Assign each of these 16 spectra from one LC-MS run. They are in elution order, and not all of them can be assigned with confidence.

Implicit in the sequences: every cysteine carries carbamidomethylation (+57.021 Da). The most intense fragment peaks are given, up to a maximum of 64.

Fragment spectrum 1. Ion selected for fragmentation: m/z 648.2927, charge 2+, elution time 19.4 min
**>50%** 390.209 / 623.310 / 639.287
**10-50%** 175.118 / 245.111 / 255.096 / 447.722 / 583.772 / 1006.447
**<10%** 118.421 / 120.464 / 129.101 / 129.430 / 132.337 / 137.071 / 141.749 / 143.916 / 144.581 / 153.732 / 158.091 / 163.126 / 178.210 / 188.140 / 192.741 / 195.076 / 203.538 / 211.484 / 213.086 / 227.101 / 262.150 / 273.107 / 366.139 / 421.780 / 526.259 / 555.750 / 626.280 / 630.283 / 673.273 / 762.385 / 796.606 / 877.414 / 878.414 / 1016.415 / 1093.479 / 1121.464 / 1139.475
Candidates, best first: {"EE[+14.0157]EDRPYTSR": "strong"}
PTMs: methylation on E2
Matched intensity: 77%
Bonds covered: 8 of 9
Source protein: Fructose-1,6-bisphosphatase class 1 (fbp, A5FMJ5)
Residues: 234-243
Protein's organism: Flavobacterium johnsoniae
Ions assigned: 639.287: parent-H2O++, 390.209: y6++, 623.310: y5+, 447.722: y7++, 583.772: y9++, 175.118: y1+, 1006.447: y8-NH3+, 255.096: b2-H2O+, 245.111: a2+, 762.385: y6-NH3+, 273.107: b2+, 1121.464: b9+, 673.273: b5+, 878.414: y7-NH3+ 13C, 877.414: y7-NH3+, 1093.479: a9+, 262.150: y2+, 526.259: y4+, 158.091: y1-NH3+

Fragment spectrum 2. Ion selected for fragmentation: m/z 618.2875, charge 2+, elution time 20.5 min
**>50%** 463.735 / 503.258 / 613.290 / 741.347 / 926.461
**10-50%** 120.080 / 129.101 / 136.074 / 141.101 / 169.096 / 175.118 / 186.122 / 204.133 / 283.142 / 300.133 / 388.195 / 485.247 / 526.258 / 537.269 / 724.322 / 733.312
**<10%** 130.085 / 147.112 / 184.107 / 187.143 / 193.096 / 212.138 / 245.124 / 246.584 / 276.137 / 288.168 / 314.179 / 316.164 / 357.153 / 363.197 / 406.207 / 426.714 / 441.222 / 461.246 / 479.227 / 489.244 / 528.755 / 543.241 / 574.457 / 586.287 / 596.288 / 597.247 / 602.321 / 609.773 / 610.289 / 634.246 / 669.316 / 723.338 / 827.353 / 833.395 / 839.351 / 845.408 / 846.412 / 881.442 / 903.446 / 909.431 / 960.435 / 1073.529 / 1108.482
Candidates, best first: {"M[+15.9949]KDNEVPW[+15.9949]GK": "moderate"}
Ions assigned: 503.258: y4+, 186.122: y2-H2O+, 129.101: y1-H2O+, 388.195: y3-H2O+, 204.133: y2+, 485.247: y4-H2O+, 733.312: b6+, 960.435: y8+, 212.138: b2-CH4SO+, 147.112: y1+, 406.207: y3+, 669.316: b6-CH4SO+, 634.246: b5+, 276.137: b2+, 586.287: parent-CH4SO++, 130.085: y1-NH3+, 609.773: parent-NH3++, 846.412: y7+ 13C, 602.321: y5+, 845.408: y7+

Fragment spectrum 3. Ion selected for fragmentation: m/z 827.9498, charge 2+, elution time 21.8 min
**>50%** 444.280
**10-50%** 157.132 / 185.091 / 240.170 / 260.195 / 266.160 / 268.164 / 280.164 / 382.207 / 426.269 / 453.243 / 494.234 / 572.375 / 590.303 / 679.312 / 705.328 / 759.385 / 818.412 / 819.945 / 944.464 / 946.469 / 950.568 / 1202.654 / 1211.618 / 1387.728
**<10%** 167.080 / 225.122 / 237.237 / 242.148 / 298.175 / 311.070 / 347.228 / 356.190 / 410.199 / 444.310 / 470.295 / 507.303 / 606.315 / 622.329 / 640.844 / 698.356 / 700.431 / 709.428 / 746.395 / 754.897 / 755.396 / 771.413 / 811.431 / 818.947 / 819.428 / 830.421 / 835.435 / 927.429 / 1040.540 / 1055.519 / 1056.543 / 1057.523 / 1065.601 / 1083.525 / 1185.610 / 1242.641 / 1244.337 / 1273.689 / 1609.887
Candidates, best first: {"[+26.0157]-IQNAHDLQHKPSIK": "moderate"}
Ions assigned: 444.280: y4+, 705.328: b6+, 268.164: b2+, 382.207: b3+, 1211.618: b10+, 240.170: a2+, 818.412: b7+, 946.469: b8+, 453.243: b4+, 426.269: y4-H2O+, 266.160: internal-HK, 1202.654: y10+, 1387.728: y12+, 590.303: b5+, 185.091: internal-PS, 572.375: y5+, 280.164: internal-PSI-H2O, 950.568: y8+, 260.195: y2+, 494.234: internal-HDLQ, 347.228: y3+, 1065.601: y9+, 507.303: internal-LQHK, 242.148: internal-LQ, 709.428: y6+, 755.396: b13++ 13C, 298.175: internal-PSI, 819.428: parent-NH3++, 606.315: b10++, 754.897: b13++, 1083.525: b9+, 1273.689: y11+, 818.947: parent-H2O++, 167.080: internal-PS-H2O, 698.356: b12++

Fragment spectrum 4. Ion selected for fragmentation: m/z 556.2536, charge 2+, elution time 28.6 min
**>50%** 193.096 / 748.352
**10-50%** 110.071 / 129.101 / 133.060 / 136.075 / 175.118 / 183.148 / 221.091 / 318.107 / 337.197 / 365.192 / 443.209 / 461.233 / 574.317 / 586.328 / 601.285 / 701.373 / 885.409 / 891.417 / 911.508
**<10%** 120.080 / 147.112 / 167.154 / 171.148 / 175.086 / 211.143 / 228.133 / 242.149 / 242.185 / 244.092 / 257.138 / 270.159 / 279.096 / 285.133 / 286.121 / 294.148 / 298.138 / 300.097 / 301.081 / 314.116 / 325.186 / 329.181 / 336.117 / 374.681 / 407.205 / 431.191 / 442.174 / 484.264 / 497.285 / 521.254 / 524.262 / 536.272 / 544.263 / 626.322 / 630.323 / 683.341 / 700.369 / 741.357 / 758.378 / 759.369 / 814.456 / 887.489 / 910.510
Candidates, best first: {"GYDW[+15.9949]IKAEN": "strong"}
PTMs: oxidation on W4
Matched intensity: 37%
Bonds covered: 5 of 8
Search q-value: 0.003
Source protein: FeS assembly ATPase SufC (Fjoh_1182, A5FKQ6)
Residues: 240-248
Protein's organism: Flavobacterium johnsoniae
Ions assigned: 193.096: a2+, 136.075: imm Y, 461.233: y4+, 318.107: b3-H2O+, 574.317: y5+, 221.091: b2+, 133.060: y1+, 891.417: y7+, 758.378: y6-H2O+, 759.369: y6-NH3+, 336.117: b3+, 244.092: y2-H2O+, 431.191: internal-DW[+15.9949]I, 329.181: internal-KAE

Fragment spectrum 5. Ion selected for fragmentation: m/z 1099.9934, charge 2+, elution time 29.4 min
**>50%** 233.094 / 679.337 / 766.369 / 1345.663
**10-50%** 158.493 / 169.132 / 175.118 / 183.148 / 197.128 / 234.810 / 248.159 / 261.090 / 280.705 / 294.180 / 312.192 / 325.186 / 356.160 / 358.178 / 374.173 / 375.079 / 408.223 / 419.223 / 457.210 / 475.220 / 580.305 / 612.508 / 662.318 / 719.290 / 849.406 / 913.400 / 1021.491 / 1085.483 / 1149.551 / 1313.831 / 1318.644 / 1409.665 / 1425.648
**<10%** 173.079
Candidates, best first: {"M[+31.9898]PITEDAPVQTAM[+15.9949]SPYGNTK": "strong"}
PTMs: dioxidation on M1 and oxidation on M13
Matched intensity: 77%
Bonds covered: 11 of 19
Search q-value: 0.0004
Source protein: UDP-glucose 4-epimerase (Fjoh_1728, A5FJ52)
Residues: 135-154
Protein's organism: Flavobacterium johnsoniae
Ions assigned: 679.337: y6+, 766.369: y7+, 1345.663: y13-CH4SO+, 233.094: a2+, 374.173: b3+, 294.180: internal-PIT-H2O, 457.210: b4-H2O+, 475.220: b4+, 419.223: y4+, 719.290: b6+, 325.186: internal-PVQ, 662.318: y6-NH3+, 1409.665: y13+, 1085.483: y10+, 1021.491: y10-CH4SO+, 913.400: y8+, 849.406: y8-CH4SO+, 261.090: b2+, 356.160: b3-H2O+, 1149.551: y11-CH4SO+, 312.192: internal-PIT, 248.159: y2+, 169.132: internal-PV-CO, 197.128: internal-PV

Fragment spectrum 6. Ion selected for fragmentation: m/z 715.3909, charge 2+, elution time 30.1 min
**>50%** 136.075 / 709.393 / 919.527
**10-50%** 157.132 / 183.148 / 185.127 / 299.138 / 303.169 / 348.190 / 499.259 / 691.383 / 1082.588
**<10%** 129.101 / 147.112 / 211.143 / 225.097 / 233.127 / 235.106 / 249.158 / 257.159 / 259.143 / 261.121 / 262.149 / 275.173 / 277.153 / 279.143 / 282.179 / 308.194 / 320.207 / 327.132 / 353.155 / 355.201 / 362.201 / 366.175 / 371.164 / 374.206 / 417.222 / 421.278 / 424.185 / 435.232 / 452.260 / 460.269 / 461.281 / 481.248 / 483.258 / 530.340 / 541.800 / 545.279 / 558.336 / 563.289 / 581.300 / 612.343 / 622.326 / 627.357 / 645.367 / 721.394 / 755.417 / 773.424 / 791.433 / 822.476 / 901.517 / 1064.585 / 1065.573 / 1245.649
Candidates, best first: {"AIYYPIPLHSQK": "very strong"}
PTMs: none
Matched intensity: 89%
Bonds covered: 10 of 11
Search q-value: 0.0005
Source protein: DegT/DnrJ/EryC1/StrS aminotransferase (Fjoh_1727, A5FJ51)
Residues: 317-328
Protein's organism: Flavobacterium johnsoniae
Peptide ends: one end was not made by the enzyme
Ions assigned: 709.393: y6+, 136.075: imm Y, 919.527: y8+, 185.127: b2+, 157.132: a2+, 299.138: internal-YY-CO, 348.190: b3+, 499.259: y4+, 183.148: internal-PI-CO, 691.383: y6-H2O+, 1082.588: y9+, 211.143: internal-PI, 362.201: y3+, 563.289: internal-PLHSQ, 822.476: y7+, 481.248: y4-H2O+, 435.232: internal-PLHS, 558.336: internal-PIPLH, 327.132: internal-YY, 1245.649: y10+, 355.201: y6++, 275.173: y2+, 901.517: y8-H2O+, 460.269: y8++, 261.121: internal-YP, 353.155: internal-HSQ, 612.343: y5+, 645.367: internal-PIPLHS, 225.097: internal-HS, 147.112: y1+, 541.800: y9++, 277.153: internal-IY, 233.127: internal-YP-CO, 308.194: internal-PIP, 421.278: internal-PIPL, 424.185: internal-YYP, 721.394: b6+, 1064.585: y9-H2O+, 129.101: y1-H2O+, 1065.573: y9-NH3+, 249.158: internal-IY-CO, 374.206: internal-YPI, 461.281: internal-IPLH, 257.159: y2-H2O+

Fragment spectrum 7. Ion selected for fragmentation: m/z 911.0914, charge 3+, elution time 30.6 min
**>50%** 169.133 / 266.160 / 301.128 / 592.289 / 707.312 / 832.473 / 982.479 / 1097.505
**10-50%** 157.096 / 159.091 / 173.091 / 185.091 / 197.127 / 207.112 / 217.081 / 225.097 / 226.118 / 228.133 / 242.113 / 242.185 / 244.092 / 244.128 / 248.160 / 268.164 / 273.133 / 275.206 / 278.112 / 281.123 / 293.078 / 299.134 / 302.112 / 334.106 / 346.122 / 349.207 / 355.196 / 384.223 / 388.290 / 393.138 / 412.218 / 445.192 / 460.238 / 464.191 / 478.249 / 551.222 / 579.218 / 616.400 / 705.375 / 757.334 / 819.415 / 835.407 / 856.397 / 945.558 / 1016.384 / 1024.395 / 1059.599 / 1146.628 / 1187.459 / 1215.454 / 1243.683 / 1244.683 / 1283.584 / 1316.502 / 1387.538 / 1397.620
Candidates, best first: {"ATSTM[+31.9898]EFSHYAETPSNISEEVIKK": "moderate"}
Ions assigned: 832.473: y7+, 1244.683: y11+ 13C, 1243.683: y11+, 388.290: y3+, 275.206: y2+, 1187.459: b10+, 242.113: b3-H2O+, 1146.628: y10+, 173.091: b2+, 616.400: y5+, 1387.538: b12+, 1059.599: y9+, 945.558: y8+, 1024.395: b9+

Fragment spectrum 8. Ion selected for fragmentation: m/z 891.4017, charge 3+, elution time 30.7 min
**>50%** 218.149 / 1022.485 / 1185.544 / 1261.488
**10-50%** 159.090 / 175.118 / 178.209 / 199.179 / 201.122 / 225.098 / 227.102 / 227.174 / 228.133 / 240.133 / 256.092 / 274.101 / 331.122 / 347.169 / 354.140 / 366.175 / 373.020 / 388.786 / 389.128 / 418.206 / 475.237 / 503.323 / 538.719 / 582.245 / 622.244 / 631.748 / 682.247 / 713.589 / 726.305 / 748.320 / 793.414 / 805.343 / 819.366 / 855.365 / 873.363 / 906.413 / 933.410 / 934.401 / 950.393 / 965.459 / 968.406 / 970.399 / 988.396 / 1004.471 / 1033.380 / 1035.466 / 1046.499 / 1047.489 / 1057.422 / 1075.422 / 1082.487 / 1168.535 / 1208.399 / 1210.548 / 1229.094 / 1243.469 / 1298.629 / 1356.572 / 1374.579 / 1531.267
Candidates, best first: unknown

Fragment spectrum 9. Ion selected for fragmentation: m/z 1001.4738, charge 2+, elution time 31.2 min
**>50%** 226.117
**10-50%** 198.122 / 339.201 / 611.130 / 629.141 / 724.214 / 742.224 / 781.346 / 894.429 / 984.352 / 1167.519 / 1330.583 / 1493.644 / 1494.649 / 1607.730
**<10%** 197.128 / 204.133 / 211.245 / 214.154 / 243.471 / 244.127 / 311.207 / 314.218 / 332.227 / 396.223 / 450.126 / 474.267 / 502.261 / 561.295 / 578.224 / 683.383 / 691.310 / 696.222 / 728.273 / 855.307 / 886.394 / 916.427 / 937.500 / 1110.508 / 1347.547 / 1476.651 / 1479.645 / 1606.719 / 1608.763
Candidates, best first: {"GIPQIYYGSEIGM[+31.9898]GGDKGK": "strong"}
PTMs: dioxidation on M13
Matched intensity: 48%
Bonds covered: 11 of 18
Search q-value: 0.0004
Source protein: Candidate alpha glycosidase Glycoside hydrolase family 13 (Fjoh_1399, A5FK36)
Residues: 469-487
Protein's organism: Flavobacterium johnsoniae
Ions assigned: 339.201: internal-IPQ, 1167.519: y12+, 781.346: y8+, 1330.583: y13+, 1494.649: y14+ 13C, 1493.644: y14+, 894.429: y9+, 1607.730: y15+ 13C, 396.223: b4+, 502.261: internal-PQIY, 1606.719: y15+, 332.227: y3+, 1110.508: y11+, 916.427: y17++, 561.295: y6+, 314.218: y3-H2O+, 204.133: y2+

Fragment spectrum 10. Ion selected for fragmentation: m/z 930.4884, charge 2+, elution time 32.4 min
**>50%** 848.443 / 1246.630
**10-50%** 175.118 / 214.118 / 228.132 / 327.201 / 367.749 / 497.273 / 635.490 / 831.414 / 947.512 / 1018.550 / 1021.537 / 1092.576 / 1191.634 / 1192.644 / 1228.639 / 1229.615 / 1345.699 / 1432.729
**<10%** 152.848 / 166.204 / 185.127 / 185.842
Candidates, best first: {"VNLTSVGGNAVPTTSSISR": "very strong"}
PTMs: none
Matched intensity: 70%
Bonds covered: 9 of 18
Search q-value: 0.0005
Source protein: Hypothetical lipoprotein (Fjoh_0405, A5FMX3)
Residues: 27-45
Protein's organism: Flavobacterium johnsoniae
Peptide ends: one end was not made by the enzyme
Ions assigned: 848.443: y8+, 1246.630: y13+, 214.118: b2+, 947.512: y9+, 1432.729: y15+, 175.118: y1+, 1018.550: y10+, 1345.699: y14+, 1229.615: y13-NH3+, 228.132: internal-NL, 497.273: b5-H2O+, 831.414: y8-NH3+, 327.201: b3+

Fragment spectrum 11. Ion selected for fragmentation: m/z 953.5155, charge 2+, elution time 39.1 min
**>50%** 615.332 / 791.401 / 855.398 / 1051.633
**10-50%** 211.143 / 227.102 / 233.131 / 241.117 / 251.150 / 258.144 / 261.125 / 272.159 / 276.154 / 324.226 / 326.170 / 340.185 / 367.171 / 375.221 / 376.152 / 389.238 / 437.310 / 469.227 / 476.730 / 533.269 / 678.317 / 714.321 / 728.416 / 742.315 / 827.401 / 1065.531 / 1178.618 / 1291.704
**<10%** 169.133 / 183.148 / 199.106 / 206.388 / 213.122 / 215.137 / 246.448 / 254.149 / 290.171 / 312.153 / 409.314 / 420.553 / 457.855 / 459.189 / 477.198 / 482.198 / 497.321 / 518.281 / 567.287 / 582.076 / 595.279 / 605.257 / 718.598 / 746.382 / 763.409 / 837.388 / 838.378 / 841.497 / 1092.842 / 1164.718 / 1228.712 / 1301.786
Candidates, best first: {"M[+15.9949]IDTQHLPIILPE[+14.0157]VEK": "moderate", "M[+15.9949]IDTQHLPIILPEVE[+14.0157]K": "very weak"}
Positional isomers that this scan does not fully resolve.
Source protein: Leucine--tRNA ligase (leuS, A5FMG2)
Residues: 514-529
Protein's organism: Flavobacterium johnsoniae
Ions assigned (first sequence): 615.332: y5+, 791.401: b7-CH4SO+, 855.398: b7+, 1051.633: y9+, 742.315: b6+, 241.117: internal-PE[+14.0157], 324.226: internal-LPI, 233.131: a2+, 211.143: internal-LP, 678.317: b6-CH4SO+, 469.227: internal-PE[+14.0157]VE, 340.185: internal-PE[+14.0157]V, 714.321: a6+, 728.416: y6+, 258.144: y2-H2O+, 261.125: b2+, 375.221: y3+, 437.310: internal-LPII, 1291.704: b11+, 476.730: b8++, 1178.618: b10+, 533.269: b9++, 276.154: y2+, 251.150: internal-HL, 376.152: b3+, 367.171: internal-TQH, 1065.531: b9+, 827.401: a7+, 1164.718: y10+, 482.198: internal-DTQH, 213.122: internal-PE[+14.0157]-CO, 459.189: b4-H2O+, 841.497: y7+, 838.378: b7-NH3+, 605.257: b5+, 312.153: b3-CH4SO+, 837.388: b7-H2O+, 1301.786: y11+, 518.281: y4+, 477.198: b4+, 183.148: internal-LP-CO

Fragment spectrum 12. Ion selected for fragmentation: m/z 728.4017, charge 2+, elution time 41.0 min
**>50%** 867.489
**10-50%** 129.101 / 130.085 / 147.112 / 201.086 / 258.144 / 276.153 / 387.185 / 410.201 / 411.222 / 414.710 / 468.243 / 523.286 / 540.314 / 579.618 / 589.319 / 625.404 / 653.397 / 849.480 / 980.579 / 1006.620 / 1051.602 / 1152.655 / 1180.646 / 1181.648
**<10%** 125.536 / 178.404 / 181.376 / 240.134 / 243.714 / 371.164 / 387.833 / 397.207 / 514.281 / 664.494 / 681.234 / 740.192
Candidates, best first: {"[+42.0106]-LRDLIVDIAEEK": "strong"}
PTMs: acetylation on the N-terminus
Matched intensity: 73%
Bonds covered: 7 of 11
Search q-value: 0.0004
Source protein: Peptidase M42 family protein (Fjoh_2736, A5FGB4)
Residues: 276-287
Protein's organism: Flavobacterium johnsoniae
Ions assigned: 867.489: b7+, 147.112: y1+, 258.144: y2-H2O+, 129.101: y1-H2O+, 1181.648: b10+ 13C, 1152.655: a10+, 1180.646: b10+, 130.085: y1-NH3+, 849.480: b7-H2O+, 980.579: b8+, 276.153: y2+, 387.185: y3-H2O+, 653.397: b5+, 523.286: b4-NH3+, 540.314: b4+, 410.201: b3-NH3+, 1051.602: b9+, 589.319: y5+, 625.404: a5+, 201.086: internal-AE

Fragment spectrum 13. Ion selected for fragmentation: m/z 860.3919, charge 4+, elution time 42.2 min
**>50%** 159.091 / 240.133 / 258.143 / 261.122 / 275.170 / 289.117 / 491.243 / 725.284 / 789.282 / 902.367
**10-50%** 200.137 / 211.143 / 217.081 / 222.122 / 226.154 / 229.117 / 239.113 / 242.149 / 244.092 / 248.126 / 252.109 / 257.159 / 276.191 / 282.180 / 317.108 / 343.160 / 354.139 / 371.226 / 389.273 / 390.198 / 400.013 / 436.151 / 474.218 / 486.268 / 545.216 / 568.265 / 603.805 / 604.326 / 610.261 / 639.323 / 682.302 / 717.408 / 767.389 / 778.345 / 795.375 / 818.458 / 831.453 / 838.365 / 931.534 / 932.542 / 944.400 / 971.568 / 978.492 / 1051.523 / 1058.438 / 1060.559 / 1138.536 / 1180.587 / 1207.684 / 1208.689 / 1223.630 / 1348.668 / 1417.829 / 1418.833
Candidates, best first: {"[+26.0157]-DFM[+15.9949]HTDIPFWHNFDNEKYEVNLLTDQK": "weak"}
Ions assigned: 159.091: imm W, 902.367: b7+, 258.143: y2-NH3+, 789.282: b6+, 491.243: y4+, 261.122: a2+, 275.170: y2+, 289.117: b2+, 725.284: b6-CH4SO+, 831.453: y7+, 257.159: y2-H2O+, 436.151: b3+, 838.365: b7-CH4SO+, 390.198: y3+, 717.408: y6+, 354.139: internal-HTD, 604.326: y5+, 1138.536: y18-NH3++, 610.261: b5-CH4SO+, 568.265: internal-PFWH, 343.160: internal-EVN, 474.218: y4-NH3+, 682.302: internal-PFWHN

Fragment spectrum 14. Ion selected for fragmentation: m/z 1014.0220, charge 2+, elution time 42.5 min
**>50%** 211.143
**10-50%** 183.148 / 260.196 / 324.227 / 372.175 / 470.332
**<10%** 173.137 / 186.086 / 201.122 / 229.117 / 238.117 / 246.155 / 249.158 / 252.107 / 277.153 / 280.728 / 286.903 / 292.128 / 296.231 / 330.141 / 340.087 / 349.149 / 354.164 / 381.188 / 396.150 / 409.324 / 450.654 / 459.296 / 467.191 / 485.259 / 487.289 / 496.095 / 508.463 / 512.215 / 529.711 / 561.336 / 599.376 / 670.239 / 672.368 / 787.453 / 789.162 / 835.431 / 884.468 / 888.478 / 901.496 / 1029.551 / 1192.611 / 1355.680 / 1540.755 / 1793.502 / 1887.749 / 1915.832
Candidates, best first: {"[+26.0157]-IAIYGQYYQNSTEPIIK": "strong"}
PTMs: an acetaldehyde adduct on the N-terminus
Matched intensity: 78%
Bonds covered: 11 of 16
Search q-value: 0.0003
Source protein: NAD kinase (nadK, A5FJ93)
Residues: 3-19
Protein's organism: Flavobacterium johnsoniae
Ions assigned: 211.143: b2+, 183.148: a2+, 470.332: y4+, 324.227: b3+, 260.196: y2+, 349.149: internal-YGQ, 1540.755: y13+, 1355.680: y11+, 1192.611: y10+, 835.431: b7+, 787.453: y7+, 901.496: y8+, 487.289: b4+, 672.368: b6+, 277.153: internal-IY, 1029.551: y9+, 186.086: internal-GQ, 884.468: y8-NH3+, 599.376: y5+, 512.215: internal-YGQY, 459.296: a4+, 249.158: internal-IY-CO, 292.128: internal-QY, 296.231: a3+, 330.141: internal-QNS

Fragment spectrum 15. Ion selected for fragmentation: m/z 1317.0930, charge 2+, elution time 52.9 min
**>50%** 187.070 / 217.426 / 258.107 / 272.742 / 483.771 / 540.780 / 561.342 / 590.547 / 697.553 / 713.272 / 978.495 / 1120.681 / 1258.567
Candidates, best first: {"GEAFSPTDTVAN[+0.9840]ALASCM[+15.9949]MTIMGIK": "weak"}
Ions assigned: 561.342: y5+, 187.070: b2+, 258.107: b3+, 1258.567: y11+

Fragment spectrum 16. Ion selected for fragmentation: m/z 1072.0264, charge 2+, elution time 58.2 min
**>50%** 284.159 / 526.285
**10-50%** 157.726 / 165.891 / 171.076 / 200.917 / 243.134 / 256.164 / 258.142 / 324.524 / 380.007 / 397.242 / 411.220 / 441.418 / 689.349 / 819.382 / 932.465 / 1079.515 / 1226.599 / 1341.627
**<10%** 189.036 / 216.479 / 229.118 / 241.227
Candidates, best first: {"[+26.0157]-SGLIEYLDFFLSNQDVEK": "strong"}
PTMs: an acetaldehyde adduct on the N-terminus
Matched intensity: 77%
Bonds covered: 9 of 17
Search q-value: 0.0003
Source protein: HAD-superfamily hydrolase, subfamily IA, variant 3 (Fjoh_0350, A5FN28)
Residues: 125-142
Protein's organism: Flavobacterium johnsoniae
Ions assigned: 284.159: b3+, 526.285: b5+, 171.076: b2+, 397.242: b4+, 256.164: a3+, 689.349: b6+, 819.382: y7+, 932.465: y8+, 1341.627: y11+, 1226.599: y10+, 243.134: internal-IE, 258.142: y2-H2O+, 229.118: internal-LD

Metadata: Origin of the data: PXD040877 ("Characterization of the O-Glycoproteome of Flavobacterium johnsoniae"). Sample species: Flavobacterium johnsoniae UW101. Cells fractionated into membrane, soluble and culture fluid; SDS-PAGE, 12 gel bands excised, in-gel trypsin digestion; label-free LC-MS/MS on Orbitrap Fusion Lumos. The sample: strain: UW101; material: soluble fraction; extract: SDS-PAGE gel bands, trypsin digest. Peptides were generated by digestion with trypsin. MS used: Orbitrap Fusion Lumos.